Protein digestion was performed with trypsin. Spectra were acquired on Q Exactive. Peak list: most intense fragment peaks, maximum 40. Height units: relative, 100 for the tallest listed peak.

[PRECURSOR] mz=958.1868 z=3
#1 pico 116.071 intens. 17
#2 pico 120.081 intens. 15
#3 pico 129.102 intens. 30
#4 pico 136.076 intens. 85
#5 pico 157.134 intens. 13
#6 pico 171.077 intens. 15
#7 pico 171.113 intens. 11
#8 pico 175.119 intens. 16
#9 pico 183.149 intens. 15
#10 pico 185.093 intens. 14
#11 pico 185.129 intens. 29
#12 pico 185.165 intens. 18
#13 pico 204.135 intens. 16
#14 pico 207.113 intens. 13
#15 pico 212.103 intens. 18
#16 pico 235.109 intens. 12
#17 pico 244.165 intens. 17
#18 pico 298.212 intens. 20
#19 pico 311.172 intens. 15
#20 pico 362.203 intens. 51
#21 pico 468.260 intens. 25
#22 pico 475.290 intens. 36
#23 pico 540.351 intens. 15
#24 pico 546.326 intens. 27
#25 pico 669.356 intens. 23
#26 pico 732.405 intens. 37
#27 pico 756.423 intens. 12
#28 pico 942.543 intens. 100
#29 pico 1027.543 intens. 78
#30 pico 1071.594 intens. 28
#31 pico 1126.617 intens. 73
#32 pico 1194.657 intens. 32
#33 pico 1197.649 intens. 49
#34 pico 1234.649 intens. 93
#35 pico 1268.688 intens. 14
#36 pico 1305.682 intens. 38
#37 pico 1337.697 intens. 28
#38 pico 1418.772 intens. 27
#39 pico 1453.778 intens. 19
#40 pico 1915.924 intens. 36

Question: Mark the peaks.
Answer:
129.102  y1-H2O+
136.076  imm Y
157.134  AL-CO internal
171.113  GL internal
185.129  AL internal
204.135  y2+
207.113  AY-CO internal
235.109  AY internal
362.203  y4+
468.260  PIWA internal
475.290  y5+
546.326  y6+
669.356  b14-H2O++
732.405  y7+
942.543  y9+
1027.543  b10+
1071.594  y10+
1126.617  b11+
1197.649  b12+
1234.649  y11+
1268.688  b13+
1305.682  y12+
1418.772  y13+

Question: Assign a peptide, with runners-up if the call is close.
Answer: KALAGLSEEQVAASVIAYEPIWAIGTGK
How sure: secure